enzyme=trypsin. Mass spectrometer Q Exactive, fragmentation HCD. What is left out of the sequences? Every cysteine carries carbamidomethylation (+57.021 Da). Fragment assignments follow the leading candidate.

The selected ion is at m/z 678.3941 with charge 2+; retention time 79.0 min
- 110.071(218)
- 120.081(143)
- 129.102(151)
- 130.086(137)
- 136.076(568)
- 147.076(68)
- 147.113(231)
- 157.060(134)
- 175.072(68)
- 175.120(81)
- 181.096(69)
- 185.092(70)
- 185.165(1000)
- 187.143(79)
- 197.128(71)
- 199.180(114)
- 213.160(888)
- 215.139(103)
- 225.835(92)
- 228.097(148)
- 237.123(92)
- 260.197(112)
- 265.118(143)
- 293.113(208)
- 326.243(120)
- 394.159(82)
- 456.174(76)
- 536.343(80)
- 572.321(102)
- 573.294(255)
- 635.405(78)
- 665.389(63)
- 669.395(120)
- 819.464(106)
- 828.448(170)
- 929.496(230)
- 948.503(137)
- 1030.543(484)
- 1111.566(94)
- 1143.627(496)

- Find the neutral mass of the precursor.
  The calculation (m/z − 1.00728) × 2 returns 1354.774 Da.

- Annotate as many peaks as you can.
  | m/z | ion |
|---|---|
| 147.113 | y1 |
| 260.197 | y2 |
| 536.343 | y4 |
| 665.389 | y5 |
| 828.448 | y6 |
| 929.496 | y7 |
| 1030.543 | y8 |
| 1143.627 | y9 |
| 572.321 | y9^2+ |
| 213.160 | b2 |
| 326.243 | b3 |
| 129.102 | y1-18 |
| 130.086 | y1-17 |
| 185.165 | a2 |
| 187.143 | LT-28 internal |
| 197.128 | LT-18 internal |
| 215.139 | LT internal |
| 237.123 | TY-28 internal |
| 265.118 | TY internal |
| 293.113 | YE internal |
| 394.159 | TYE internal |
| 456.174 | YEY internal |
| 136.076 | Y immonium |

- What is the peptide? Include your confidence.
  VLLTTYEYIIK
Match confidence: confident, 99%
Other candidates: n/a

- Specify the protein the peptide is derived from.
  SWI/SNF-related matrix-associated actin-dependent regulator of chromatin subfamily A member 2 (SMARCA2, P51531), residues 825 to 835 (not unique: other genes encoding it, 1).

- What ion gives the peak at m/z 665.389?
  At m/z 665.389 the ion is y5, which denotes the last 5 residues (EYIIK), charge 1+.

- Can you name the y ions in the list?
  y1, y2, y4, y5, y6, y7, y8 and y9.

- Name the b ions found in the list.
  b2 and b3.